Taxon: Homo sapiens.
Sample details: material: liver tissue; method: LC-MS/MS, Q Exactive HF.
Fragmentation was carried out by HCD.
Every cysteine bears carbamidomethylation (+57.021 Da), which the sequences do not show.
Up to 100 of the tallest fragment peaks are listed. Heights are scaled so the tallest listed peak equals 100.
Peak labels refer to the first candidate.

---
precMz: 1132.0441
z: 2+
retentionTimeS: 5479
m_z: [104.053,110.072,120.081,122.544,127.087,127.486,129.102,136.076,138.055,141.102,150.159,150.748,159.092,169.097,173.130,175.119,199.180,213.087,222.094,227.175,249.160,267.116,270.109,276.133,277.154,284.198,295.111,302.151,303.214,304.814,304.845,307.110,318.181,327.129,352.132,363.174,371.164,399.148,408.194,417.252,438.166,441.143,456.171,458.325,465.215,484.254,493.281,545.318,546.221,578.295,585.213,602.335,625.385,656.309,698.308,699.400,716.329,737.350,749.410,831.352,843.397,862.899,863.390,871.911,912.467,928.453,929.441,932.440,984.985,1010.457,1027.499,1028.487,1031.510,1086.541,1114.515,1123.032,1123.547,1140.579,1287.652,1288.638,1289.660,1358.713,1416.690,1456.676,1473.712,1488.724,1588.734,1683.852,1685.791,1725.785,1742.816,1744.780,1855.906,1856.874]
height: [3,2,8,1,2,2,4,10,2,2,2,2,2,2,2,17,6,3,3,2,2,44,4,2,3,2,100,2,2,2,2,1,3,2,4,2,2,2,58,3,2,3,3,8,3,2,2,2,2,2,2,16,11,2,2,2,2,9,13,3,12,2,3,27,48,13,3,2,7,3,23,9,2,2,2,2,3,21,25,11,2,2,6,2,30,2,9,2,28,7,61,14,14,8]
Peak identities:
y1 +R	175.119
y2 +K	303.214
y3 +N	417.252
y4 +Q	545.318
y5 +G	602.335
y6 +F	749.410
y7 +Y	912.467
y8 +D	1027.499
y9 +L	1140.579
y10 +F	1287.652
y11 +E	1416.690
y12 +G	1473.712
y12 2+	737.350
y13 +D	1588.734
y14 +P	1685.791
y14 2+	843.397
y15 +G	1742.816
y15 2+	871.911
y16 +I	1855.906
y16 2+	928.453
y17 2+ +L	984.985
b2 +MY	295.111
b3 +L	408.194
b5 +IG	578.295
y8-NH3	1010.457
y12-NH3	1456.676
y15-NH3	1725.785
y15-H2O 2+	862.899
y15-NH3 2+	863.390
a2	267.116
precursor-H2O 2+	1123.032
precursor-NH3 2+	1123.547
int. LI-CO	199.180
int. PD	213.087
int. LI	227.175
int. YL-CO	249.160
int. GPD	270.109
int. YL	277.154
int. LIG	284.198
int. GPDG	327.129
int. PDGE	399.148
int. PDGEF	546.221
imm(M)	104.053
imm(F)	120.081
imm(Y)	136.076
Ranked matches:
- MYLIGPDGEFLDYFGQNKR (99%)
Calculated monoisotopic mass: 2262.0779 Da | Precursor mass error: -1.9 ppm | Share of listed intensity explained: 81% | Protein: Protein SCO1 homolog, mitochondrial (SCO1, O75880) | Protein positions: 264-282 | Organism: Homo sapiens | Observed mass: 2262.074 Da